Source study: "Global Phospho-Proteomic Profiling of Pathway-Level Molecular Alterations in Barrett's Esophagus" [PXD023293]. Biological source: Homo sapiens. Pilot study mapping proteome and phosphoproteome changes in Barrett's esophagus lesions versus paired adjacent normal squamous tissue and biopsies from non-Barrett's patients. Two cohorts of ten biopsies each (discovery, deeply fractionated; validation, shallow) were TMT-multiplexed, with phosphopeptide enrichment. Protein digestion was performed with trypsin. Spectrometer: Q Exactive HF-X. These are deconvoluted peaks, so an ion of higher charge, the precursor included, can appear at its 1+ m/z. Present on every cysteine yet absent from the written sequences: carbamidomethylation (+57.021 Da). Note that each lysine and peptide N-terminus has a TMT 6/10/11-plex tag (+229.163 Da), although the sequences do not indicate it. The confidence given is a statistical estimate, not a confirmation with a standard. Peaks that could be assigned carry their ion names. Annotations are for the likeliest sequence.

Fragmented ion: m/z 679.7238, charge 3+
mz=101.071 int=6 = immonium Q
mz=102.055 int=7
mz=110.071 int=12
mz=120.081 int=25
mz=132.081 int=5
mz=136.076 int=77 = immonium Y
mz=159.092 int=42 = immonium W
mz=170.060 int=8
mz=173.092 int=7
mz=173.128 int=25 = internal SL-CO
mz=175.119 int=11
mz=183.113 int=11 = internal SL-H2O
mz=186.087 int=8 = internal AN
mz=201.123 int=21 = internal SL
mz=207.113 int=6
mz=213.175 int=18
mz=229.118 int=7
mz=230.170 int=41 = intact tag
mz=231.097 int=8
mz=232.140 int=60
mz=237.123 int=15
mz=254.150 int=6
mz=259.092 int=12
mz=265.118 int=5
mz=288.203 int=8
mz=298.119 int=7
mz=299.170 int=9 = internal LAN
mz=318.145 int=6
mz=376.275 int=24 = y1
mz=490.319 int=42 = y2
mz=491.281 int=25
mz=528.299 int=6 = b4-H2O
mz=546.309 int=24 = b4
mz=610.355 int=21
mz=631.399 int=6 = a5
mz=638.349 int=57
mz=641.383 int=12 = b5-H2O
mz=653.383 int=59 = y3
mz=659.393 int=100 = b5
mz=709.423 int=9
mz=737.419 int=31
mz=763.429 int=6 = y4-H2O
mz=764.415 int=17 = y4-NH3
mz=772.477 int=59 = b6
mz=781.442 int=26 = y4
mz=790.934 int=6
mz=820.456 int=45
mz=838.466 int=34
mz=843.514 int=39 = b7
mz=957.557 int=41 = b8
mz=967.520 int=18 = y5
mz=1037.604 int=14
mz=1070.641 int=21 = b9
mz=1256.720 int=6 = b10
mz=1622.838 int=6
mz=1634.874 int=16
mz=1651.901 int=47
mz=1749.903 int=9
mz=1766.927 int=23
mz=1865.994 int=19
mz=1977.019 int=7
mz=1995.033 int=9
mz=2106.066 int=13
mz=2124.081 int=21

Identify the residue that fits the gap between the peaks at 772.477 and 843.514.
The two peaks differ by 71.037; this matches alanine (A), residue mass 71.037.

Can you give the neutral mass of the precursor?
Applying (m/z − 1.00728) × 3 yields 2036.150 Da.

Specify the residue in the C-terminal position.
It is lysine (K).

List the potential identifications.
AASSLLANLWQYNK
Conf.: confident

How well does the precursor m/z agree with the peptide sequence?
Theory gives m/z 679.7226; the error is then +1.7 ppm.

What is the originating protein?
Plakophilin-3 (PKP3, Q9Y446), residues 766 to 779.

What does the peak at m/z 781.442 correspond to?
At m/z 781.442: y4, corresponding to the last 4 residues (QYNK), charge 1+.